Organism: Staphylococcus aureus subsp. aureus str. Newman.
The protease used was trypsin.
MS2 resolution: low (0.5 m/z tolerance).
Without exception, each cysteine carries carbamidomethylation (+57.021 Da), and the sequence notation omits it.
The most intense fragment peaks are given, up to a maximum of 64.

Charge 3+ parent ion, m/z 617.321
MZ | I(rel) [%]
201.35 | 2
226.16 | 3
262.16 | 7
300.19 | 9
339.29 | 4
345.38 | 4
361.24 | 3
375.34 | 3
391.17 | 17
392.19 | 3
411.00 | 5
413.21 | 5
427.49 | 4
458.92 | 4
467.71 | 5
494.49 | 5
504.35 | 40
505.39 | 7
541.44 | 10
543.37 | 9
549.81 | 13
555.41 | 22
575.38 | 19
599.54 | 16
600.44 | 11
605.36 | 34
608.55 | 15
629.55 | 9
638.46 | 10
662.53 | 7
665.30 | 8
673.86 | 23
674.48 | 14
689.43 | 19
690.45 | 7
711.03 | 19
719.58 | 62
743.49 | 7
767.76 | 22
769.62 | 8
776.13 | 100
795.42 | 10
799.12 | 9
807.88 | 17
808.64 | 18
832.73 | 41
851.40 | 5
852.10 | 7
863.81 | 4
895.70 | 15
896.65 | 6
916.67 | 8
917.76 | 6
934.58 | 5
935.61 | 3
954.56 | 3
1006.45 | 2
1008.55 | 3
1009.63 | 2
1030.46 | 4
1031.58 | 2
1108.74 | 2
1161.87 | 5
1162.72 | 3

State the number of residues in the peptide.
Length: 16 residues.

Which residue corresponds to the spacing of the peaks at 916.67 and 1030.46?
For a gap of 113.79, the match is asparagine (N), with residue mass 114.04.

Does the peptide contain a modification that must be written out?
Negative.

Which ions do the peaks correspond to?
262.16 -> y2 | 300.19 -> b3 | 345.38 -> y6^2 | 391.17 -> y3 | 392.19 -> y3 13C | 411.00 -> y7^2 | 413.21 -> b4 | 467.71 -> y8^2 | 504.35 -> y4 | 505.39 -> y4 13C | 541.44 -> y9^2 | 555.41 -> y14^3 | 575.38 -> y5 | 629.55 -> b11-H2O^2 | 638.46 -> b11^2 or b6-H2O | 673.86 -> b12^2 | 689.43 -> y6 | 690.45 -> y6 13C | 719.58 -> y12^2 | 769.62 -> b7 | 776.13 -> y13^2 | 832.73 -> y14^2 | 916.67 -> b8 | 917.76 -> b8 13C | 934.58 -> y8 | 935.61 -> y8 13C | 1030.46 -> b9 | 1031.58 -> b9 13C

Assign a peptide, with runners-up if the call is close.
ADIIDKLFNMNAIESR, 0.99

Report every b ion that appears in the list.
b3, b4, b7, b8, b9 and b12.